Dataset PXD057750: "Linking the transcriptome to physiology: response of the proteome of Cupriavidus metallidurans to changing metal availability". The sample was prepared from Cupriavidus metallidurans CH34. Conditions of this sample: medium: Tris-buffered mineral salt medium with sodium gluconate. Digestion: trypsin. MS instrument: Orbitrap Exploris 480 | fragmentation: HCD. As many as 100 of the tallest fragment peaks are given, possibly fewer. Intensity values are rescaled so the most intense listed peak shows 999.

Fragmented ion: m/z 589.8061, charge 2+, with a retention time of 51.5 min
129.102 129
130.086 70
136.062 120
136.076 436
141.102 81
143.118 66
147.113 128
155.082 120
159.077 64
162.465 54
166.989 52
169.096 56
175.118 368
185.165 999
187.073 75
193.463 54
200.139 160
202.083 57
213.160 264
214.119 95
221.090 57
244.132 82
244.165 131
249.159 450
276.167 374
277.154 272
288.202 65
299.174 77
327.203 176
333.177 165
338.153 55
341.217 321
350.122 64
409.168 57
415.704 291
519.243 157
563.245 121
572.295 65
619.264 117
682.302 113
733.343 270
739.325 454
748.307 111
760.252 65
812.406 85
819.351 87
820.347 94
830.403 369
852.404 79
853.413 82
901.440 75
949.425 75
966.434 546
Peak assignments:
| m/z | ion |
|---|---|
| 129.102 | y(1)-H2O |
| 130.086 | y(1)-NH3 |
| 136.076 | imm Y |
| 147.113 | y(1) |
| 159.077 | internal GE-CO |
| 185.165 | a(2) |
| 187.073 | internal GE |
| 213.160 | b(2) |
| 214.119 | internal VN |
| 221.090 | internal GY |
| 244.132 | y(2)-H2O |
| 327.203 | b(3) |
| 333.177 | y(3) |
| 519.243 | y(5) |
| 682.302 | y(6) |
| 739.325 | y(7) |
| 852.404 | y(8) |
| 853.413 | y(8)+i |
| 949.425 | y(9)-NH3 |
Plausible peptides:
#1 LVNLGYGEADK	near certain
PTMs: none
Molecular formula: C52H83N13O18
Calculated monoisotopic mass: 1177.5979 Da
Cleavages seen: 7 of 10
Species: Cupriavidus metallidurans
Precursor neutral mass: 1177.598 Da
Peptide ends: one end was not made by the enzyme
Order not shown by the fragments: L1-V2, G7-E8, A9-D10